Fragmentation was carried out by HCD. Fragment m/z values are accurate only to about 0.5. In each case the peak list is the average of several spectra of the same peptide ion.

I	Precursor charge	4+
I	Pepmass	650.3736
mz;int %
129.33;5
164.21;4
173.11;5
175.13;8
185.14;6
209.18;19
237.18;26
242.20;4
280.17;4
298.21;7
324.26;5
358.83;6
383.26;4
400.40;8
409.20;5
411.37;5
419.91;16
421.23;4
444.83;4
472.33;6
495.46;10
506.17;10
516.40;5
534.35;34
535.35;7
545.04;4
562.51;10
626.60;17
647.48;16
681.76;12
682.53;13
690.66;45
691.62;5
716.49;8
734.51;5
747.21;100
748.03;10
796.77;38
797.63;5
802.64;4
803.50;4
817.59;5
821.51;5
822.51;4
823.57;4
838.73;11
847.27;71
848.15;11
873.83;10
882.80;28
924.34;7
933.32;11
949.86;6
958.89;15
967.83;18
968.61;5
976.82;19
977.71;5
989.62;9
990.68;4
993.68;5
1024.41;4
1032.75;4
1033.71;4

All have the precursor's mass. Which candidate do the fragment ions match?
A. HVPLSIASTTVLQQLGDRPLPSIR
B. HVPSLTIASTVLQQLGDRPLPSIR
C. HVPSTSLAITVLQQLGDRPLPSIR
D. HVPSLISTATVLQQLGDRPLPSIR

Candidate D.

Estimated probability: 99%
Annotation: y1 = 175.13; a2 = 209.18; b2 = 237.18; b6++ = 324.26; y7++ = 419.91; b4 = 421.23; y4 = 472.33; y9++ = 506.17; b5-H2O = 516.40; b5 = 534.35; b5 isotope = 535.35; y10++ = 562.51; y11++ = 626.60; b6 = 647.48; y6 = 682.53; y12++ = 690.66; b7-H2O = 716.49; b7 = 734.51; y13++ = 747.21; y14++ = 796.77; b8-H2O = 817.59; y7 or y15-NH3++ = 838.73; y15++ = 847.27; y16-H2O++ = 873.83; y16++ = 882.80; y17++ = 933.32; y18-H2O++ = 967.83; y18++ = 976.82; b10-H2O = 989.62; b10-H2O isotope = 990.68; y9-NH3 = 993.68